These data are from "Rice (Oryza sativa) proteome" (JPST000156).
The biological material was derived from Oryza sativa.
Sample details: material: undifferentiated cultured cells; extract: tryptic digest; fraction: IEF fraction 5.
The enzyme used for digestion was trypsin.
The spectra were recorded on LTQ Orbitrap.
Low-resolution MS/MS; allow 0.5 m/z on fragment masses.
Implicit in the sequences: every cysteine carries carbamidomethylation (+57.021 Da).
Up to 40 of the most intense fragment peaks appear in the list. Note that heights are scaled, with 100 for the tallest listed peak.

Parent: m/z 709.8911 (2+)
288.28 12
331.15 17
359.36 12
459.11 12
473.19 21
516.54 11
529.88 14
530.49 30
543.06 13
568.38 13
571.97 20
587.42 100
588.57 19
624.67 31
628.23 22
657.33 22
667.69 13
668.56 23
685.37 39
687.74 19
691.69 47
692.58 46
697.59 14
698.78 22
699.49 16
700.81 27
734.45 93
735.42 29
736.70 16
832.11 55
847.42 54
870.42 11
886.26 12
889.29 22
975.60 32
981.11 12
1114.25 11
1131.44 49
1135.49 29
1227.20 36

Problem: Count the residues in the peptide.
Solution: 13 residues in total.

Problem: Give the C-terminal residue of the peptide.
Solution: Residue: arginine (R).

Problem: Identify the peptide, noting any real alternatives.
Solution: GLLCQLFGGNALR
Probability correct: 0.99

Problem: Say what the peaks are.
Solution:
- y2+, 288.28
- y3+, 359.36
- y4+, 473.19
- y5+, 530.49
- y10++, 568.38
- y6+, 587.42
- y6+ iso1, 588.57
- y11++, 624.67
- a6+, 657.33
- b6+, 685.37
- parent-H2O++, 700.81
- y7+, 734.45
- y7+ iso1, 735.42
- y8+, 847.42
- b8+, 889.29
- y9+, 975.60
- b11+, 1131.44
- y10+, 1135.49